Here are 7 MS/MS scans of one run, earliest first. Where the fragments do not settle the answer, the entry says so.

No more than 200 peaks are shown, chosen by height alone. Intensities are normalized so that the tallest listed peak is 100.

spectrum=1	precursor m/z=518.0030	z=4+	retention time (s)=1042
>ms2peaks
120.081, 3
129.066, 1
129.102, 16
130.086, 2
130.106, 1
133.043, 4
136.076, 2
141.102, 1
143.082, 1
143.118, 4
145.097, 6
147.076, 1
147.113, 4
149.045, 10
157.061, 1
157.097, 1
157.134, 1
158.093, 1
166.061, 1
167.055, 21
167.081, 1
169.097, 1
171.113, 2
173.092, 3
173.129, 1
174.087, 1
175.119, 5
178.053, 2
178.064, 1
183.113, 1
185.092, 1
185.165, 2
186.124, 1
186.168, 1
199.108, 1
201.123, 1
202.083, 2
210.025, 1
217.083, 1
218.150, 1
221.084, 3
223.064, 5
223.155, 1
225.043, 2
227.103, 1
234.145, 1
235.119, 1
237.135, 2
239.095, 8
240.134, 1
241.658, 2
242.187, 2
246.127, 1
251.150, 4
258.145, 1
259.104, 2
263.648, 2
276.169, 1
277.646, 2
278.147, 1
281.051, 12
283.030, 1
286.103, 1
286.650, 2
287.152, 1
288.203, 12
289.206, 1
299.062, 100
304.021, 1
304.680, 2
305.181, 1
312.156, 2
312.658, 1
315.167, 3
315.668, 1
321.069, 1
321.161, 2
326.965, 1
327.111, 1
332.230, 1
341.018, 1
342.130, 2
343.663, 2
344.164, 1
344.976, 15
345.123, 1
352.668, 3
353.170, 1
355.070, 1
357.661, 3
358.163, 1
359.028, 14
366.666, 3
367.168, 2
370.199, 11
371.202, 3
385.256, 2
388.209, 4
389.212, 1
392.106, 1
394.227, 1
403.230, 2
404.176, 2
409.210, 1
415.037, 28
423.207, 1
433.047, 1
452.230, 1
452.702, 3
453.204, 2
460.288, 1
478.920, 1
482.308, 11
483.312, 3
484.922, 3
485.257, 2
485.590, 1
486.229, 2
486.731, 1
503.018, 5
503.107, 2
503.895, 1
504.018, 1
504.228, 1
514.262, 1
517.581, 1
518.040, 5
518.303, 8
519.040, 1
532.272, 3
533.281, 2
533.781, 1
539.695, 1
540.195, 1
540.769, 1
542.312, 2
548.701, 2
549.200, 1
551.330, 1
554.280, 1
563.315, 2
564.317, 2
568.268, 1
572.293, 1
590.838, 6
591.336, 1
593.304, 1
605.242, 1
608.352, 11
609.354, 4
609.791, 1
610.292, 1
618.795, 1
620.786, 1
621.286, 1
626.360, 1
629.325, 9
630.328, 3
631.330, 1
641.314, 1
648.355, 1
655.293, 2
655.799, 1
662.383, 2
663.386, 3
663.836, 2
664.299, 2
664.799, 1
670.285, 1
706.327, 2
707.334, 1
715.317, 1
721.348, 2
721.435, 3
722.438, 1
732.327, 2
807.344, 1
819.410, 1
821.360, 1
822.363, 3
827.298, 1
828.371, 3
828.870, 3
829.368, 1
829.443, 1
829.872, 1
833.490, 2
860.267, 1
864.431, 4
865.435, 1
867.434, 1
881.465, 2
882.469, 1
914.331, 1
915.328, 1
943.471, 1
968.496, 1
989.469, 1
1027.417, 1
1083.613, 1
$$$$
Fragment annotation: 175.12 = y1 +R, 288.20 = y2 +L, 403.23 = y3 +D, 532.27 = y4 +E, 629.33 = y5 +P, 315.17 = y5^2, 829.44 = y7 +SL, 989.47 = y8 +C[+57.0215], 715.32 = y12^2, 828.37 = y14^2 +PE, 173.09 = b2 +TA, 943.47 = b9, 540.77 = b10^2 +H, 620.79 = b11^2 +C[+57.0215], 664.30 = b12^2 +S, 158.09 = y1-NH3, 514.26 = y4-H2O, 486.23 = y8-H2O^2, 655.29 = b12-H2O^2, 145.10 = a2, 133.04 = immonium C(cam), 289.21 = y2 isotope, 315.67 = y5^2 isotope, 486.73 = y8-H2O^2 isotope, 621.29 = b11^2 isotope, 630.33 = y5 isotope, 631.33 = y5 2nd isotope, 655.80 = b12-H2O^2 isotope, 664.80 = b12^2 isotope, 828.87 = y14^2 isotope, 829.37 = y14^2 2nd isotope, 829.87 = y14^2 3rd isotope
Peptide call: TAIKPETSDHC[+57.0215]SLPEDLR (0.90)
Chemical formula: C86H141N25O32S | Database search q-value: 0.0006 | From protein: Lysine-specific histone demethylase 2 (KDM1B, Q8NB78) | Taxon: Homo sapiens

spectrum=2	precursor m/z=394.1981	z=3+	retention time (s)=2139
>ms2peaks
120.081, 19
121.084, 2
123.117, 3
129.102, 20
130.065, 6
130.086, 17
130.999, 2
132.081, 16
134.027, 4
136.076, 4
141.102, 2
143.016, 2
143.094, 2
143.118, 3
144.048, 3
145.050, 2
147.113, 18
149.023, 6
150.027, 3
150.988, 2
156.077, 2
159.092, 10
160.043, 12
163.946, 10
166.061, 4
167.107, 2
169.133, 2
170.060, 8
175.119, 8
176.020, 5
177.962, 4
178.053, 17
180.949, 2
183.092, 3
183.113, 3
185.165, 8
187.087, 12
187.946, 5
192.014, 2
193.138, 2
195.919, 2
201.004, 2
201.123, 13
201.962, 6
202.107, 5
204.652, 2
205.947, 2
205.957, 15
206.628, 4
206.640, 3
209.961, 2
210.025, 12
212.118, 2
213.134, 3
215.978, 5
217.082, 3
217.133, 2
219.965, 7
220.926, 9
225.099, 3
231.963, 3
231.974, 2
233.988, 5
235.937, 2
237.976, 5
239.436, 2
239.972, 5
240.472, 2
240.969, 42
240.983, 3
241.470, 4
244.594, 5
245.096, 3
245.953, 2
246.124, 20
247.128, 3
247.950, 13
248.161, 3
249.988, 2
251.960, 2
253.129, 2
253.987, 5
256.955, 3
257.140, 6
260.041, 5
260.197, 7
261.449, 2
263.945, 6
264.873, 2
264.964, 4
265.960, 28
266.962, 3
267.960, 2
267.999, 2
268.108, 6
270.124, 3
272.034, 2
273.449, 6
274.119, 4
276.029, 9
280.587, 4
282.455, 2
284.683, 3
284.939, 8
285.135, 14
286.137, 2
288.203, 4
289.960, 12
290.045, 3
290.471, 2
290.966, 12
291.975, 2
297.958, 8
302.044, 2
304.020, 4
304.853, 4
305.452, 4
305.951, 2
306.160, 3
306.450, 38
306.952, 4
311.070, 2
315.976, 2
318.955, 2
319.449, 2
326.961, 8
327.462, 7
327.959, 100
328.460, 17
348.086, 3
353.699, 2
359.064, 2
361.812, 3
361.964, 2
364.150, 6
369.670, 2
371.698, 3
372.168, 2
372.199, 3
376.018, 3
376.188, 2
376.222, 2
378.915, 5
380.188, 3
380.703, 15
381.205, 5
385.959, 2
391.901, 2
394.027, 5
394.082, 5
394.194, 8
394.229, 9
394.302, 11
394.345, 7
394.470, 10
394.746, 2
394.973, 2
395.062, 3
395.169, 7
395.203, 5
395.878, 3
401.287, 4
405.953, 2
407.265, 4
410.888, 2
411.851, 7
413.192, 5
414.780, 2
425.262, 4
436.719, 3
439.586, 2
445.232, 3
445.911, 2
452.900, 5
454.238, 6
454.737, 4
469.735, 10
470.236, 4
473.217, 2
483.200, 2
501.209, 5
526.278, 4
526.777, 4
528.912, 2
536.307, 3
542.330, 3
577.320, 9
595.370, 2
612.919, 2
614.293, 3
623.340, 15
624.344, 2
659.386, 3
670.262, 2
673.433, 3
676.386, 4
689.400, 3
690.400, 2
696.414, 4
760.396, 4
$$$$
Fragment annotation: 147.11 = y1 +K, 260.20 = y2 +L, 407.27 = y3 +F, 536.31 = y4 +E, 623.34 = y5 +S, 760.40 = y6 +H, 380.70 = y6^2, 454.24 = y7^2 +F, 274.12 = b2 +SW, 129.10 = y1-H2O, 130.09 = y1-NH3, 371.70 = y6-H2O^2, 445.23 = y7-H2O^2, 246.12 = a2, 120.08 = immonium F, 159.09 = immonium W, 121.08 = immonium F isotope, 247.13 = a2 isotope, 372.20 = y6-H2O^2 isotope, 381.21 = y6^2 isotope, 454.74 = y7^2 isotope, 624.34 = y5 isotope
Peptide call: SWFHSEFLK (0.90)
Chemical formula: C58H77N13O14 | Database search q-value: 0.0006 | From protein: KH domain-containing protein 3 (KHDC3L, Q587J8) | Taxon: Homo sapiens

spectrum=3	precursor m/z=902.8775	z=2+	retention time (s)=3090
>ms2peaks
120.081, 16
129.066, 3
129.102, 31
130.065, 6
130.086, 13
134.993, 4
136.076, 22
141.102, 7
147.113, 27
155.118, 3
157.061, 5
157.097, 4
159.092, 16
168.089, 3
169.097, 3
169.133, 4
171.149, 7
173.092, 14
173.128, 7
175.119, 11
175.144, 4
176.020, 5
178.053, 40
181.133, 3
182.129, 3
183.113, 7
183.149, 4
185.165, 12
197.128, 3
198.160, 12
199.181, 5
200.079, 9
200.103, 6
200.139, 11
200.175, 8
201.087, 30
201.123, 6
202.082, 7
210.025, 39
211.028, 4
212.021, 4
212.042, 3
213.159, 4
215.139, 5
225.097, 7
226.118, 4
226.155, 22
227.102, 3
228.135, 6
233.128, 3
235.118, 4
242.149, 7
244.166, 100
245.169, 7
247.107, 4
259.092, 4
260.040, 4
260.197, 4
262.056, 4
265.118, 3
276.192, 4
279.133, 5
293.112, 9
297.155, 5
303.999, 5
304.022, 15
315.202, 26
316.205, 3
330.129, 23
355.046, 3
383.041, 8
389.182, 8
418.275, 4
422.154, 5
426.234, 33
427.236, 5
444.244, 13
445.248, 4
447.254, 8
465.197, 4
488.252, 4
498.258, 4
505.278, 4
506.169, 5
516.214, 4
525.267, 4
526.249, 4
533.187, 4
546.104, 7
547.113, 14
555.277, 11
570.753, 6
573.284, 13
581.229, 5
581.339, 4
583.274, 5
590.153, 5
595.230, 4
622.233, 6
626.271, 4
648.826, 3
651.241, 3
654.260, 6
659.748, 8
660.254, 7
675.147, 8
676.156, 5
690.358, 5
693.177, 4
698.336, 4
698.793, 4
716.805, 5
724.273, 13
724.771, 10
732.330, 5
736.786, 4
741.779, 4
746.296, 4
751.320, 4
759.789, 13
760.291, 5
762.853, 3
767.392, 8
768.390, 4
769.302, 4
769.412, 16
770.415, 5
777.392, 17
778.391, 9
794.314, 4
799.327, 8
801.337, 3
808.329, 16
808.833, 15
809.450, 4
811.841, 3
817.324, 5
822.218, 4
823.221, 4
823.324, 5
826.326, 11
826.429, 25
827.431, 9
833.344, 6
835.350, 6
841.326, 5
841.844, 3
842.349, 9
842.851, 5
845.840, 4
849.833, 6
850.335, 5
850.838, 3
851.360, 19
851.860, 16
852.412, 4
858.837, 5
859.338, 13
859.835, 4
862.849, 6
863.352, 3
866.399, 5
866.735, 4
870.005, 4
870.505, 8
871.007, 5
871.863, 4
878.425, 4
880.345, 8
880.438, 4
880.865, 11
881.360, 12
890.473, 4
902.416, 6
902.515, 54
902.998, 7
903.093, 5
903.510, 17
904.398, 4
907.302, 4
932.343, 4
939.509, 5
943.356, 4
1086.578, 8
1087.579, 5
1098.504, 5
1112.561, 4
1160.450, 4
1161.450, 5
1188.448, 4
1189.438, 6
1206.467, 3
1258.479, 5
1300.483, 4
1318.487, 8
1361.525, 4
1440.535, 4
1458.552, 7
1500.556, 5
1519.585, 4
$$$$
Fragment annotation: 147.11 = y1 +K, 244.17 = y2 +P, 315.20 = y3 +A, 444.24 = y4 +E, 573.28 = y5 +E, 769.41 = y7 +PV, 201.09 = b2 +AE, 383.04 = b3 +E[+52.9115], 546.10 = b4 +Y, 675.15 = b5 +E, 822.22 = b6 +F, 129.10 = y1-H2O, 130.09 = y1-NH3, 226.16 = y2-H2O, 426.23 = y4-H2O, 555.28 = y5-H2O, 173.09 = a2, 355.05 = a3, 330.13 = internal EEA, 526.25 = internal PVEEA, 120.08 = immonium F, 136.08 = immonium Y, 245.17 = y2 isotope, 316.21 = y3 isotope, 427.24 = y4-H2O isotope, 445.25 = y4 isotope, 676.16 = b5 isotope, 770.42 = y7 isotope, 823.22 = b6 isotope
Peptide call: AEEYEFLTPVEEAPK with an iron(III) ion in place of three protons (+52.911 Da); the site is not settled (0.90)
From protein: Rho GDP-dissociation inhibitor 1 (ARHGDIA, P52565) | Taxon: Homo sapiens

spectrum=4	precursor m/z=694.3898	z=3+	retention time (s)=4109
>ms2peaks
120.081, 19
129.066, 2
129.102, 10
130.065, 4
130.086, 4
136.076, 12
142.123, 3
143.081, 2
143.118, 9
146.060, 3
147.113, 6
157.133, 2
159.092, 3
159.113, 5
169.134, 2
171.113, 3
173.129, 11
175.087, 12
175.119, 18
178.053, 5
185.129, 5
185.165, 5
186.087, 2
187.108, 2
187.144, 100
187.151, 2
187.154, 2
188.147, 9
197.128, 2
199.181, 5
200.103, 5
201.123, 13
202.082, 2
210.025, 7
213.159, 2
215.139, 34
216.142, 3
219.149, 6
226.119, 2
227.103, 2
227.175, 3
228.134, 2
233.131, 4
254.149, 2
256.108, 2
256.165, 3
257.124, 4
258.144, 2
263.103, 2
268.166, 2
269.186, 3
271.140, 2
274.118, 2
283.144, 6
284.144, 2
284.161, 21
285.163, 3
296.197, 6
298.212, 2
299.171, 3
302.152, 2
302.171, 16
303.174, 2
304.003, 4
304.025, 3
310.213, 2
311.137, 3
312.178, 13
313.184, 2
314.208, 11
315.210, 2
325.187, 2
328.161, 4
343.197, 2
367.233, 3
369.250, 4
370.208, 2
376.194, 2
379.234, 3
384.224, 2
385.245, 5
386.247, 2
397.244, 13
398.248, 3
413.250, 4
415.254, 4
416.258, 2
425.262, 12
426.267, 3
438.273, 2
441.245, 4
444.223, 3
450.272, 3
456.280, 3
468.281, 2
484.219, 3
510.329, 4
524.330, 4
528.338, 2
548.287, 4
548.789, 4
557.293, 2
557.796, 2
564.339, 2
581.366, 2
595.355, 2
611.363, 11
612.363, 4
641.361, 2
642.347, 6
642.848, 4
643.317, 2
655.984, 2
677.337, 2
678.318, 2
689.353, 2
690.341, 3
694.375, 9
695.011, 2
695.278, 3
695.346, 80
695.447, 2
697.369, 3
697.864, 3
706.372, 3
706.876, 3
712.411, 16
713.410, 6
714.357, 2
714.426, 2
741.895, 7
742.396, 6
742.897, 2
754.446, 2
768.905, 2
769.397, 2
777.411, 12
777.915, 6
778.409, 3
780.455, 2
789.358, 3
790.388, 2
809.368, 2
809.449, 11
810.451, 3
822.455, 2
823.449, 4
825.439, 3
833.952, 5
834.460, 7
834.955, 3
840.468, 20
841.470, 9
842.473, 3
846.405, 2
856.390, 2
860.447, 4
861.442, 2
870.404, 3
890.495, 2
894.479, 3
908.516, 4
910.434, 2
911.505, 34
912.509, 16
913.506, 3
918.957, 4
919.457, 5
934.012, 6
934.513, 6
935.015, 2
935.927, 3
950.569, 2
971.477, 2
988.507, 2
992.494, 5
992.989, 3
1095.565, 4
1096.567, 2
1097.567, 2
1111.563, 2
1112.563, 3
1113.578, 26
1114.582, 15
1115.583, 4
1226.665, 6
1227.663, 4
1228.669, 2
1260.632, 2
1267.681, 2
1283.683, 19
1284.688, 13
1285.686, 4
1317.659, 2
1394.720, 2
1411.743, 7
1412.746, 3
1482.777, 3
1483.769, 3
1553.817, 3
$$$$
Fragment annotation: 175.12 = y1 +R, 312.18 = y2 +H, 425.26 = y3 +L, 524.33 = y4 +V, 611.36 = y5 +S, 712.41 = y6 +T, 840.47 = y7 +Q, 911.51 = y8 +A, 1113.58 = y9 +W[+15.9949], 557.29 = y9^2, 1226.67 = y10 +L, 1283.68 = y11 +G, 642.35 = y11^2, 1411.74 = y12 +Q, 706.37 = y12^2, 1482.78 = y13 +A, 741.90 = y13^2, 1553.82 = y14 +A, 777.41 = y14^2, 833.95 = y15^2 +L, 890.50 = y16^2 +L, 934.01 = y17^2 +S, 215.14 = b2 +TL, 302.17 = b3 +S, 415.25 = b4 +L, 528.34 = b5 +L, 822.46 = y7-H2O, 823.45 = y7-NH3, 894.48 = y8-NH3, 1095.57 = y9-H2O, 548.29 = y9-H2O^2, 1394.72 = y12-NH3, 697.37 = y12-H2O^2, 768.91 = y14-NH3^2, 825.44 = y15-NH3^2, 197.13 = b2-H2O, 284.16 = b3-H2O, 397.24 = b4-H2O, 510.33 = b5-H2O, 581.37 = b6-H2O, 780.46 = b8-H2O, 950.57 = b10-H2O, 187.14 = a2, 143.08 = internal AA, 143.12 = internal GL-CO, 157.13 = internal LA-CO, 159.11 = internal SV-CO, 171.11 = internal GL, 173.13 = internal LS-CO, 185.13 = internal LA, 185.17 = internal VL-CO, 186.09 = internal QG, 187.11 = internal SV, 199.18 = internal LL-CO, 200.10 = internal AQ, 201.12 = internal LS, 213.16 = internal VL, 227.18 = internal LL, 256.17 = internal LAA, 257.12 = internal AQG, 271.14 = internal AAQ, 274.12 = internal W[+15.9949]A, 296.20 = internal LSL-H2O, 298.21 = internal LLA, 299.17 = internal QGL, 314.21 = internal LSL, 328.16 = internal AAQG, 369.25 = internal LLAA, 370.21 = internal AQGL, 384.22 = internal LAAQ, 385.25 = internal SLLA, 444.22 = internal GLW[+15.9949]A, 159.09 = immonium W, 188.15 = a2 isotope, 216.14 = b2 isotope, 285.16 = b3-H2O isotope, 303.17 = b3 isotope, 313.18 = y2 isotope, 315.21 = internal LSL isotope, 386.25 = internal SLLA isotope, 398.25 = b4-H2O isotope, 416.26 = b4 isotope, 426.27 = y3 isotope, 548.79 = y9-H2O^2 isotope, 557.80 = y9^2 isotope, 612.36 = y5 isotope, 642.85 = y11^2 isotope, 697.86 = y12-H2O^2 isotope, 706.88 = y12^2 isotope, 713.41 = y6 isotope, 742.40 = y13^2 isotope, 742.90 = y13^2 2nd isotope, 777.92 = y14^2 isotope, 834.46 = y15^2 isotope, 834.96 = y15^2 2nd isotope, 841.47 = y7 isotope, 842.47 = y7 2nd isotope, 912.51 = y8 isotope, 913.51 = y8 2nd isotope, 934.51 = y17^2 isotope, 935.02 = y17^2 2nd isotope, 1096.57 = y9-H2O isotope, 1097.57 = y9-H2O 2nd isotope, 1114.58 = y9 isotope, 1115.58 = y9 2nd isotope, 1227.66 = y10 isotope, 1228.67 = y10 2nd isotope, 1284.69 = y11 isotope, 1285.69 = y11 2nd isotope, 1412.75 = y12 isotope, 1483.77 = y13 isotope
Peptide call: TLSLLAAQGLW[+15.9949]AQTSVLHR (0.90)
Chemical formula: C93H153N27O27 | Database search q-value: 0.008 | From protein: NACHT, LRR and PYD domains-containing protein 2 (NLRP2, Q9NX02) | Taxon: Homo sapiens

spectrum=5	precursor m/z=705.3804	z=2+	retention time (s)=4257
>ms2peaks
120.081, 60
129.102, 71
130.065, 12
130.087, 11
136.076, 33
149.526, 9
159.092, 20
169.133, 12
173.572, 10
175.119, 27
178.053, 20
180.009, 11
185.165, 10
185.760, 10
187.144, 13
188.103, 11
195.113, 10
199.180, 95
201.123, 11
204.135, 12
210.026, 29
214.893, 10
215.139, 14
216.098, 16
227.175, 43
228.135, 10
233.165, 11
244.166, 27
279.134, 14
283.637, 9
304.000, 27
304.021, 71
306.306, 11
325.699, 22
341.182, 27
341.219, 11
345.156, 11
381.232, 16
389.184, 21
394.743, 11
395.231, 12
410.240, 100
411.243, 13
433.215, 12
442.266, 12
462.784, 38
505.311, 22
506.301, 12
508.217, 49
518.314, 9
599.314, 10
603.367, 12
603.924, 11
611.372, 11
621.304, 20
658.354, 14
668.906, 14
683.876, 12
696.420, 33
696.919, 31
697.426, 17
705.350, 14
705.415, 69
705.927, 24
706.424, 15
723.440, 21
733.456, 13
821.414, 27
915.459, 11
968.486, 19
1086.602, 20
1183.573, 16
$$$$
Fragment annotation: 244.17 = y2 +PK, 508.22 = y4 +PS[+79.9663], 621.30 = y5 +L, 821.41 = y7 +SI, 968.49 = y8 +F, 1183.57 = y10 +NT, 227.18 = b2 +II, 341.22 = b3 +N, 442.27 = b4 +T, 129.10 = y1-H2O, 130.09 = y1-NH3, 410.24 = y4-H3PO4, 723.44 = y7-H3PO4, 658.35 = b6-H2O, 199.18 = a2, 120.08 = immonium F, 411.24 = y4-H3PO4 isotope
Peptide call: IINTFSILPS[+79.9663]PK (0.98)
Chemical formula: C63H105N14O20P

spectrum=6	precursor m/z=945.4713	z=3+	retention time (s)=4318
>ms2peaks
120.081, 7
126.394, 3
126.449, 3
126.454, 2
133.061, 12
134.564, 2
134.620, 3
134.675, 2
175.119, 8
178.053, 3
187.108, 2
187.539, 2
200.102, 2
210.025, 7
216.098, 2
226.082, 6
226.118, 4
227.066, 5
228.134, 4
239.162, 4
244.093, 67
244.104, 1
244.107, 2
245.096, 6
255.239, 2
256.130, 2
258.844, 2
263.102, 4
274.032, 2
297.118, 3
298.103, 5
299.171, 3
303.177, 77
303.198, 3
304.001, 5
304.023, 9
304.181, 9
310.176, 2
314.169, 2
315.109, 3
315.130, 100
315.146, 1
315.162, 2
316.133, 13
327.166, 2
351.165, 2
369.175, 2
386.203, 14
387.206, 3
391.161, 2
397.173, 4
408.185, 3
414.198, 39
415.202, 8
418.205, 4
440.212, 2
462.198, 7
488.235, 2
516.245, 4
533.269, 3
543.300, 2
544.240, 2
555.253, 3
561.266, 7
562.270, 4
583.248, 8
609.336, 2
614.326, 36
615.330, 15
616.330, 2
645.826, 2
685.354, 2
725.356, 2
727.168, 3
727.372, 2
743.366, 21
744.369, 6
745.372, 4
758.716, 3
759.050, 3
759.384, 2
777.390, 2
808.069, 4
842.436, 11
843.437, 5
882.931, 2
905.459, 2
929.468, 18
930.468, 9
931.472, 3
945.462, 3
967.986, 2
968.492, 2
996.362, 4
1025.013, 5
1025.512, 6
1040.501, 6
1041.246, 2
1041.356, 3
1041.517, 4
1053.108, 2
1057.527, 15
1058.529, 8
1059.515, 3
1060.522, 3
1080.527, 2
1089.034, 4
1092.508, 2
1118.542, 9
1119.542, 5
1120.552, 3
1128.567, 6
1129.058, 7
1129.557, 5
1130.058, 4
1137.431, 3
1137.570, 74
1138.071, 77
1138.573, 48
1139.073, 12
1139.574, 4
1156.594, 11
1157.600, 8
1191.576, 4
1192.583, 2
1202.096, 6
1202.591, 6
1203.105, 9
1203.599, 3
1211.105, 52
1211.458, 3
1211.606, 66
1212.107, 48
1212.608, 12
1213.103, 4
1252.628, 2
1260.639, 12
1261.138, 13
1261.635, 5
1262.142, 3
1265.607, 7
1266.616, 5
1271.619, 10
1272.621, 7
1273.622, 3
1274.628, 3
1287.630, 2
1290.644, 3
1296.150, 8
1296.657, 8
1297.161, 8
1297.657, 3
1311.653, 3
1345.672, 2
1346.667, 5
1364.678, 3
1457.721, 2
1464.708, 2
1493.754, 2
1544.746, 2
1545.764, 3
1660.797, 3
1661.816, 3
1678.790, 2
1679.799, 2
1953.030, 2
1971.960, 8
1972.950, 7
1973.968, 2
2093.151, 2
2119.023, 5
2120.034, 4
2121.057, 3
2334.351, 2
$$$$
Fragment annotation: no ion series assigned
Peptide call: not identified

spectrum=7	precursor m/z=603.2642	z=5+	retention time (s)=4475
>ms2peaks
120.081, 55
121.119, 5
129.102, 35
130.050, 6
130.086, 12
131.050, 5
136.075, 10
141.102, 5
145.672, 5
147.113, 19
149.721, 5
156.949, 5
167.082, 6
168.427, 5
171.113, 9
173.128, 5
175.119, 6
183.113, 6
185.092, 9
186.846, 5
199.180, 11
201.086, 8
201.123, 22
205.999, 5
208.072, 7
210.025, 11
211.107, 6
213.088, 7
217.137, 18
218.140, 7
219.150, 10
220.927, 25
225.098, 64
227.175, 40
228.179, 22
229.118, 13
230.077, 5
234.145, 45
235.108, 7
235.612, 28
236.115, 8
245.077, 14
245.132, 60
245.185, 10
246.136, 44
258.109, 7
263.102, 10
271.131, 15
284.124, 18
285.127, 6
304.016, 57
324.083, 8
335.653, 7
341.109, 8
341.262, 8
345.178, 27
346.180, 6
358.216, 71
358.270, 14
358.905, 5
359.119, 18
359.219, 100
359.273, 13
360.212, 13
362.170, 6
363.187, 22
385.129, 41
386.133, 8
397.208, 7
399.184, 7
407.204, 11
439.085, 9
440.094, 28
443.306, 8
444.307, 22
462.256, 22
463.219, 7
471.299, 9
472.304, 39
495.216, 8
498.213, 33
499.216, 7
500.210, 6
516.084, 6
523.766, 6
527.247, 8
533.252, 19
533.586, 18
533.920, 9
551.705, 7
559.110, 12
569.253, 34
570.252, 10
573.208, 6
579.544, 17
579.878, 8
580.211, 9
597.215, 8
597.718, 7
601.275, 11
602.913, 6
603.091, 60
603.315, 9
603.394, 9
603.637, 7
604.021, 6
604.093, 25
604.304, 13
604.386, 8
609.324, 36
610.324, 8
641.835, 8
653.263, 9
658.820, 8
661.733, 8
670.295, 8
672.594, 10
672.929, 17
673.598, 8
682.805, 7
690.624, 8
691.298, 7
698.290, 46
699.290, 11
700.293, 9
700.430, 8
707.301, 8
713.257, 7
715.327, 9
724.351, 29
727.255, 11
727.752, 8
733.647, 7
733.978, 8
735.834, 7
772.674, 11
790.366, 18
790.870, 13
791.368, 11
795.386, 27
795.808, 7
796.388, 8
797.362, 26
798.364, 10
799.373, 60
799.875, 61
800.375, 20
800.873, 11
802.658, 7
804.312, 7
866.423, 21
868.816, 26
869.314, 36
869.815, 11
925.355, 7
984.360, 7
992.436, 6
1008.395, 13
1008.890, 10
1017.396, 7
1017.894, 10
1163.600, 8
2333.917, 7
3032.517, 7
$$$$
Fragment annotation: 147.11 = y1 +K, 234.15 = y2 +S, 363.19 = y3 +E, 462.26 = y4 +V, 609.32 = y5 +F, 724.35 = y6 +D, 795.39 = y7 +A, 866.42 = y8 +A, 1163.60 = y11 +PSL, 225.10 = b2 +SH, 385.13 = b3 +C[+57.0215], 498.21 = b4 +I, 569.25 = b5 +A, 698.29 = b6 +E, 797.36 = b7 +V, 399.18 = b7^2, 597.22 = b10^2 +E[+37.9469]ND, 661.73 = b11^2 +E, 727.26 = b12^2 +M, 868.82 = b15^2 +PAD, 925.36 = b16^2 +L, 1017.40 = b18^2 +PS, 129.10 = y1-H2O, 130.09 = y1-NH3, 345.18 = y3-H2O, 1008.40 = b18-H2O^2, 670.30 = a6, 258.11 = internal AAD, 284.12 = internal PAD, 341.11 = internal NDE-H2O, 359.12 = internal NDE, 362.17 = internal DFV, 397.21 = internal PADL, 463.22 = internal FVES, 120.08 = immonium F, 285.13 = internal PAD isotope, 346.18 = y3-H2O isotope, 386.13 = b3 isotope, 499.22 = b4 isotope, 570.25 = b5 isotope, 597.72 = b10^2 isotope, 610.32 = y5 isotope, 699.29 = b6 isotope, 700.29 = b6 2nd isotope, 727.75 = b12^2 isotope, 796.39 = y7 isotope, 798.36 = b7 isotope, 869.31 = b15^2 isotope, 869.82 = b15^2 2nd isotope, 1008.89 = b18-H2O^2 isotope, 1017.89 = b18^2 isotope
Peptide call: SHC[+57.0215]IAEVENDEMPADLPSLAADFVESK + a calcium ion in place of two protons (+37.947 Da) (site open) (0.90)
From protein: Albumin (ALB, P02768) | Taxon: Homo sapiens

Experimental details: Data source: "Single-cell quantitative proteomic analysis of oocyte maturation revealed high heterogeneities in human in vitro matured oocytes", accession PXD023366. Species: Homo sapiens. Experimental condition: material: oocyte (single cell); time: metaphase II; treatment: in vitro maturation. Proteins were cut into peptides with trypsin. Mass spectrometer Q Exactive HF, fragmentation HCD.